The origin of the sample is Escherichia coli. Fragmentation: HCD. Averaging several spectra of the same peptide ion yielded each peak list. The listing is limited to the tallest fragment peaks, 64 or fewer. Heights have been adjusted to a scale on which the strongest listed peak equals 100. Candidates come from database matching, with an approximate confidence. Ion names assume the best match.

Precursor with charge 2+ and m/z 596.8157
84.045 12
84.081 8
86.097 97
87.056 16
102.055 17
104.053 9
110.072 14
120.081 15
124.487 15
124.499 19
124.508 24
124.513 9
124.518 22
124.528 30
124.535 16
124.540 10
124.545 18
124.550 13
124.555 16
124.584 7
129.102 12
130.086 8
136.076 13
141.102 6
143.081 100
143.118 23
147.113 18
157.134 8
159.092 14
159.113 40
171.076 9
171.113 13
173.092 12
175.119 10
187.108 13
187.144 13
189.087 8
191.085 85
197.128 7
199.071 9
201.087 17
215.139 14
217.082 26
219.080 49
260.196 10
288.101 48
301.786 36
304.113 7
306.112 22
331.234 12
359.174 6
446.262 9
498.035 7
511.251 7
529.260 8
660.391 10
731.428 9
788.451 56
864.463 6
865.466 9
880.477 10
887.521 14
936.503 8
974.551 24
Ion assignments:
y1	147.113
y2	260.196
y3	331.234
y4	446.262
y6	660.391
y7	731.428
y8	788.451
y9	887.521
y10	974.551
b2	219.080
b3	306.112
y1-H2O	129.102
y1-NH3	130.086
b3-H2O	288.101
a2	191.085
Imm-K-NH3	84.081
Imm-L/I	86.097
Imm-M	104.053
Top hit: SMSVGATLDAIK
Probability correct: 99%
Molecular formula: C50H89N13O18S; Residues the ladder does not order: S1-M2, T7-L8